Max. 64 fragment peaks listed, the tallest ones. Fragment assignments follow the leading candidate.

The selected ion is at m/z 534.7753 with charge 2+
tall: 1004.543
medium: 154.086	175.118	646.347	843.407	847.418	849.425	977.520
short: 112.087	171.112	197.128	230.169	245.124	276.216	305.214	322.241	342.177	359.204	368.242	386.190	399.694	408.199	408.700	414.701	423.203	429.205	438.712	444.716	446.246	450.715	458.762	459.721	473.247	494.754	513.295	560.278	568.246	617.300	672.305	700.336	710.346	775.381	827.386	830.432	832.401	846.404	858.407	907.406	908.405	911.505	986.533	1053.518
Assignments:
y1+ +R	175.118
y3+ +PS	359.204
y4+ +N	473.247
y5+ +S	560.278
y6+ +G	617.300
b4+	710.346
y2-NH3+	245.124
y3-NH3+	342.177
b4-CH4SO+	646.347
b6-CH4SO+	830.432
Imm-R-NH3	112.087
whole tag	305.214
Proposed sequence: (+304.21)-M(+15.99)GSNPSR (90%)
Chemical formula: C36[13C]7H74N12[15N]2O15S; Theoretical neutral mass: 1067.5354 Da; Error: +0.6 ppm; Cleavages seen: 5 of 6; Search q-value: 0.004; Measured neutral mass: 1067.536 Da; Residues the ladder does not order: P5-S6

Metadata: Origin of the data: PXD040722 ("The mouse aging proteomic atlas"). The biological material was derived from Mus musculus. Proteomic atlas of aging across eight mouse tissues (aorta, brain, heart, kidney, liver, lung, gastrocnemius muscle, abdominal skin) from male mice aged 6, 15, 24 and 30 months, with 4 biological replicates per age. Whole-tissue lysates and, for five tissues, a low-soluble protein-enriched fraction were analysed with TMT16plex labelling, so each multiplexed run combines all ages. The sample: strain: C57BL/6J; genotype: wild type; mixed in run: ages 6, 15, 24 and 30 months. Cleavage enzyme: trypsin. Acquired on Orbitrap Fusion Lumos.